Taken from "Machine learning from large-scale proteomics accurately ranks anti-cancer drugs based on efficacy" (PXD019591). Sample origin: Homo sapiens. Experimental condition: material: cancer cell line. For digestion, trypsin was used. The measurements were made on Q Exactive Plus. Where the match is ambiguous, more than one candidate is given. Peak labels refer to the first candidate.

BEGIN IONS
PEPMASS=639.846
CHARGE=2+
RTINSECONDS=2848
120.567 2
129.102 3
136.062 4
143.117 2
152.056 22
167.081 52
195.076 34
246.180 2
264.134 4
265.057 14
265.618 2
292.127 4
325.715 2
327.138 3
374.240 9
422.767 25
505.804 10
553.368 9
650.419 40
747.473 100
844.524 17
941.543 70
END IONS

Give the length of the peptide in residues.
Peptide length = 12 residues.

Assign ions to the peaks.
ion	m/z
y2	246.180
y5	553.368
y6	650.419
y6^2+	325.715
y7	747.473
y7^2+	374.240
y8	844.524
y8^2+	422.767
y1-18	129.102
y10-98^2+	505.804
a2	143.117
int(PS(+79.97))	265.057

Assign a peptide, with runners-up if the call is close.
AVPS(+79.97)PPPPPIVK
Probability correct: 99%